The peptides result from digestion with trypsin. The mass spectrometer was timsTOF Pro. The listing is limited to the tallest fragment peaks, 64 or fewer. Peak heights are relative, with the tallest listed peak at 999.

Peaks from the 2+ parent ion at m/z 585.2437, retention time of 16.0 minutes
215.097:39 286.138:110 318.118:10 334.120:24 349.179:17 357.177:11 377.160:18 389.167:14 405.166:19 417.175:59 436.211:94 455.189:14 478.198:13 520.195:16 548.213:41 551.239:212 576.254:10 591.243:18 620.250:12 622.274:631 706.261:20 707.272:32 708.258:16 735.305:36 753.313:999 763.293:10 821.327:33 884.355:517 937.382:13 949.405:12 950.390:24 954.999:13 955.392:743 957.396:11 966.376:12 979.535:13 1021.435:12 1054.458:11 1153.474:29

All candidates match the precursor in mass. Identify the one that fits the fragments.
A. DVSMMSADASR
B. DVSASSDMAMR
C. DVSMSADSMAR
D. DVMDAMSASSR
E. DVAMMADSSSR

E
Count the b and y ions that match: 3 for A, 3 for B, 5 for C, 5 for D and 13 for E.

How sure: high
Fragment assignments: 215.097 (b2), 286.138 (b3), 334.120 (internal-AMM), 349.179 (y3), 377.160 (y7++), 417.175 (b4), 436.211 (y4), 478.198 (y9++), 548.213 (b5), 551.239 (y5), 622.274 (y6), 735.305 (y7-H2O), 753.313 (y7), 884.355 (y8), 937.382 (y9-H2O), 955.392 (y9), 1054.458 (y10)